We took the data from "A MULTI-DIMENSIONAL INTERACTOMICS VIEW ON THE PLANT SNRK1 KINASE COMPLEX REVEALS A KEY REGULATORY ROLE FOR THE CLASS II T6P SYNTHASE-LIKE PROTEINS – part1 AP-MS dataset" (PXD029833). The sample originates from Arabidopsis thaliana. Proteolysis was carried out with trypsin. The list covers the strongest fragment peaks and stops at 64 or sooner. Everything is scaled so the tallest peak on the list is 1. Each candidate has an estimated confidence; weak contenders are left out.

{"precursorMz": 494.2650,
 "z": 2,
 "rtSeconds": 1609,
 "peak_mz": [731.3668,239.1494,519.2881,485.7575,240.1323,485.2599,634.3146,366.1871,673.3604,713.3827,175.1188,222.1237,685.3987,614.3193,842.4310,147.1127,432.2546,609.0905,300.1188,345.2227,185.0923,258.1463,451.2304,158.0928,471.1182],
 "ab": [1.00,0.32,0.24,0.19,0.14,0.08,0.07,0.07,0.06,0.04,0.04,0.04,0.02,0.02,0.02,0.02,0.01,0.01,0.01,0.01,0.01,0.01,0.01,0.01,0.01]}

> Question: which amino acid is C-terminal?
Residue: arginine (R).

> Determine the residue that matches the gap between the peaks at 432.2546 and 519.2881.
A gap of 87.0335 fits serine (S), residue mass 87.0320.

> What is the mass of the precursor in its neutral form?
The value is 986.515 Da, the product of (m/z − 1.00728) and 2.

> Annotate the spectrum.
731.3668 y7 | 239.1494 b2-18 | 519.2881 y5 | 240.1323 b2-17 | 485.2599 precursor-18(2+) | 634.3146 y6 | 366.1871 y7(2+) | 175.1188 y1 | 842.4310 y8-17 | 432.2546 y4 | 300.1188 PDS internal | 345.2227 y3 | 258.1463 SLG internal | 451.2304 b4-18 | 158.0928 y1-17

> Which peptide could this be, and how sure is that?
{"QKPDSSLGR": "firm"}

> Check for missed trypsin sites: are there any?
Zero missed sites.

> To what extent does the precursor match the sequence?
By calculation the m/z is 494.2645, which means an error of +1.0 ppm.

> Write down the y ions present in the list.
y1, y3, y4, y5, y6 and y7.